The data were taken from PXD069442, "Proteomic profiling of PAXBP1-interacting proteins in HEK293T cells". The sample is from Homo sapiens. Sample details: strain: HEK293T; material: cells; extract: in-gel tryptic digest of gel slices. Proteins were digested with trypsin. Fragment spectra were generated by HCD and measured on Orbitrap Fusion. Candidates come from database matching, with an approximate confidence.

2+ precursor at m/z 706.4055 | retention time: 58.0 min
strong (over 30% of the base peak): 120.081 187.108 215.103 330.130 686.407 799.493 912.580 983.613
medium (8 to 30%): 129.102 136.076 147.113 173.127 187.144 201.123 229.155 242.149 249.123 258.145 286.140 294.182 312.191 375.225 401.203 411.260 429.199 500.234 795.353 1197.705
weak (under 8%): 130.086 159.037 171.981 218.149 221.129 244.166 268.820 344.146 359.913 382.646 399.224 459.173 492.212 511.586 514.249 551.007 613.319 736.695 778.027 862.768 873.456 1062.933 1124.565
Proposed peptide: DVDVALLPTIVEK
Confidence in the match: 99%
Other contenders: none in contention
Cleavages seen: 8 of 12 | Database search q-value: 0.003 | Protein match: PAX3- and PAX7-binding protein 1 (PAXBP1, Q9Y5B6) | Position in protein: 670-682 | Taxon: Homo sapiens | Precursor neutral mass: 1410.796 Da | Order taken from the database: D1-V2, P8-I10, V11-E12
Assignments:
  129.102 y1-H2O
  130.086 y1-NH3
  147.113 y1
  187.108 a2
  215.103 b2
  258.145 y2-H2O
  286.140 DVA internal
  294.182 LPT-H2O internal
  312.191 LPT internal
  330.130 b3
  375.225 y3
  399.224 DVAL internal
  401.203 a4
  411.260 PTIV internal
  429.199 b4
  500.234 b5
  613.319 b6
  686.407 y6
  799.493 y7
  912.580 y8
  983.613 y9
  1197.705 y11